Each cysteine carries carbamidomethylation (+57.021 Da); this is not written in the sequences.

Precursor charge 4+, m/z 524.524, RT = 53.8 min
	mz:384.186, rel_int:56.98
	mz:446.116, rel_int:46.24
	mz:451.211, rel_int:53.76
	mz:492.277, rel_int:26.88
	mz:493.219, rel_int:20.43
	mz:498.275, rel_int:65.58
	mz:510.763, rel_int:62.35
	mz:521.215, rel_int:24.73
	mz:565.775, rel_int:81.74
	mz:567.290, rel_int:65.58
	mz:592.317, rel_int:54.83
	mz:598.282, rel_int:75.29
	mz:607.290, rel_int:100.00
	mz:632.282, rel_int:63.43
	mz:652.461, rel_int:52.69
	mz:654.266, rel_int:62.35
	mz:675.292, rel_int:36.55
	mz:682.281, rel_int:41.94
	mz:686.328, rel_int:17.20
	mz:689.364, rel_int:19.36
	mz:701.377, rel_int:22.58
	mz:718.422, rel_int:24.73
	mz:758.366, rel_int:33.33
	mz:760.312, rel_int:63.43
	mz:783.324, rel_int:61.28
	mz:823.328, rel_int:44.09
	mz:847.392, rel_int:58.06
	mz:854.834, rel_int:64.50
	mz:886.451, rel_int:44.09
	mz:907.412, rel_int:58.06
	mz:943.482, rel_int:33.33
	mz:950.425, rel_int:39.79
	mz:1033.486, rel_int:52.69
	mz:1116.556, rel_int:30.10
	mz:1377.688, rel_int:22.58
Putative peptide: NKDIADTKETNFLNSLSGK, uncertain, 60%
Identified fragments: b11-NH3^2 607.29; b8 886.45; b7 758.37; b10 1116.56; y7 718.42; y7-NH3 701.38; b12 1377.69

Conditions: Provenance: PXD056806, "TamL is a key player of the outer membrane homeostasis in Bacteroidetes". Biological source: Flavobacterium johnsoniae. Enzymatic digestion was performed using trypsin. The experiment used timsTOF Pro as its mass spectrometer.